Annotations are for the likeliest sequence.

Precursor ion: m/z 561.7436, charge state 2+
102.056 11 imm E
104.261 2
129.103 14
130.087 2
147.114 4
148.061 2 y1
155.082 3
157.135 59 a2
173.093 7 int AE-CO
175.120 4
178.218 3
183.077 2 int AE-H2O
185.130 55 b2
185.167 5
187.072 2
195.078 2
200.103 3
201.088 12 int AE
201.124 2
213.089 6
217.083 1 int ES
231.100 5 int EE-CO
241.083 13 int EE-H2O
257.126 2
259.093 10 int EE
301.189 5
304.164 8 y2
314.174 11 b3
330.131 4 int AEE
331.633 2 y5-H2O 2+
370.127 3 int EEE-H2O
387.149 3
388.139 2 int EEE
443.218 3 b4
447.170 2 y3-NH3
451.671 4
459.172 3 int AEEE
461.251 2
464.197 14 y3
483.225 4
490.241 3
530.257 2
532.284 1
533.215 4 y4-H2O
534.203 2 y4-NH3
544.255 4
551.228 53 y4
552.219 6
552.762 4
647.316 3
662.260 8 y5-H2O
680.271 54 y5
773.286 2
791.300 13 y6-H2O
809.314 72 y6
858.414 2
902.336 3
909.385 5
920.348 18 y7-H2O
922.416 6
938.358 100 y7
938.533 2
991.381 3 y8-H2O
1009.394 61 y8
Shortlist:
  LAEEESC(cam)RE 99%
Theoretical neutral mass: 1121.4659 Da
Explained intensity: 85%
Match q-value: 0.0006
Peptide ends: one end was not made by the enzyme
Residues the ladder does not order: none

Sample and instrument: Synthetic tryptic peptides representing human proteins were made in pools of about 1,000 peptides and measured by LC-MS/MS. Runs differ by peptide pool and by fragmentation method (HCD, CID, ETD, EThCD), to build a spectral library for deep-learning spectrum prediction. Recorded for this sample: run type: standard; material: synthetic tryptic peptide pool. These are HCD spectra acquired on Orbitrap Fusion ETD. The sample consists of synthetic peptides.